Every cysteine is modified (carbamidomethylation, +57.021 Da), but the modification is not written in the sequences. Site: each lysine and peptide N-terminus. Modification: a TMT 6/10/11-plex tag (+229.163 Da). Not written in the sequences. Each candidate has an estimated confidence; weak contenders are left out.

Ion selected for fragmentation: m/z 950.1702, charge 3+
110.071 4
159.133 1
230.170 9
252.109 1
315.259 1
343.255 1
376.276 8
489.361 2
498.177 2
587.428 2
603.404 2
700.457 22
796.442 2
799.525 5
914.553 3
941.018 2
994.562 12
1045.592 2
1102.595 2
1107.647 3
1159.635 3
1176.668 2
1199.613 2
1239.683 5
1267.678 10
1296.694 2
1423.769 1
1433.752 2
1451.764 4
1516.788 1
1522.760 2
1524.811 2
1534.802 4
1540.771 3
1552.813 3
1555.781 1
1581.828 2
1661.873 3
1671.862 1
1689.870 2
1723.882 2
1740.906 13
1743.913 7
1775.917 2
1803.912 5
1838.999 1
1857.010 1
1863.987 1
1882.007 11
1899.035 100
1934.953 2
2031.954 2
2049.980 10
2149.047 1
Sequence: KYEDICPSTHNMDVPNIK 0.99
Elemental formula: C116[13C]12H205N28[15N]3O37S2; Bonds covered: 14 of 17; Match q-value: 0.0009; Measured neutral mass: 2847.489 Da
Labelled peaks:
ion	m/z
y1+	376.28
y2+	489.36
y3+	603.40
y4+	700.46
y5+	799.53
y6+	914.55
y7+	1045.59
y8+	1159.64
y9+	1296.69
y12+	1581.83
b1+	587.43
b4+	994.56
b5+	1107.65
b6+	1267.68
b8+	1451.76
b9+	1552.81
b10+	1689.87
b11+	1803.91
b12+	1934.95
b13+	2049.98
b14+	2149.05
b8-H2O+	1433.75
b9-H2O+	1534.80
b10-H2O+	1671.86
b13-H2O+	2031.95
a6+	1239.68
a8+	1423.77
a9+	1524.81
a10+	1661.87
a11+	1775.92
HNMD internal	498.18
immonium H	110.07
cleaved tag	230.17

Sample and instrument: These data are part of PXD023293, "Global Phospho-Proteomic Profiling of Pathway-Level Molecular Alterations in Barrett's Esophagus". The sample material stems from Homo sapiens. Experimental condition: material: esophageal biopsy; multiplexed: Barrett's esophagus, paired adjacent normal and non-Barrett's control biopsies. Cleaved with trypsin. Measurements were performed with Q Exactive HF-X as the instrument. Fragment m/z values are singly charged equivalents where a charge could be assigned, and as recorded otherwise.